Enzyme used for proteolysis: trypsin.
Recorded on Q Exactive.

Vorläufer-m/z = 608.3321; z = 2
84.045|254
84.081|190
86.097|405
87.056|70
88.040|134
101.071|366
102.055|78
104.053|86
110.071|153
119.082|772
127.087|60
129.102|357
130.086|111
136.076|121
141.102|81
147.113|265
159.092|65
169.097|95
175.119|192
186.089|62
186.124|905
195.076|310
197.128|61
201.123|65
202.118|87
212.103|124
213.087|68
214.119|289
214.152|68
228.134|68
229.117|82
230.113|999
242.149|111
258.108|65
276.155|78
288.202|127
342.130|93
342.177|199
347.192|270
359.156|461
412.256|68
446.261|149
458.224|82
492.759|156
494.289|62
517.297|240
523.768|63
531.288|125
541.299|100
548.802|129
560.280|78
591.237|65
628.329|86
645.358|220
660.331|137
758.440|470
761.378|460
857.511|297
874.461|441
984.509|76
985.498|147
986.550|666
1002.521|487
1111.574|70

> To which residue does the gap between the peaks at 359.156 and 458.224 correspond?
Taking the difference yields 99.068, in agreement with valine (V), residue mass 99.068.

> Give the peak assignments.
147.11 [y1 +K], 276.16 [y2 +E], 347.19 [y3 +A], 446.26 [y4 +V], 517.30 [y5 +A], 645.36 [y6 +Q], 758.44 [y7 +L], 857.51 [y8 +V], 986.55 [y9 +E], 230.11 [b2 +TQ], 359.16 [b3 +E], 458.22 [b4 +V], 129.10 [y1-H2O], 130.09 [y1-NH3], 628.33 [y6-NH3], 548.80 [y10-H2O²⁺], 212.10 [b2-H2O], 213.09 [b2-NH3], 342.13 [b3-NH3], 202.12 [a2], 242.15 [int. AVA], 412.26 [int. VLQA], 84.05 [imm(E-H2O)], 84.08 [imm(K-NH3)], 86.10 [imm(L/I)], 101.07 [imm(Q)], 102.06 [imm(E)]

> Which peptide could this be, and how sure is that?
TQEVLQAVAEK
Estimated confidence: 0.99
Alternative assignments: none
Probable second peptide in the scan: NVQLTENEIR, charge 2, m/z 608.32; its peaks: 175.12 [y1], 214.12 [b2], 288.20 [y2], 342.18 [b3], 531.29 [y4], 660.33 [y5], 761.38 [y6], 874.46 [y7], 1002.52 [y8]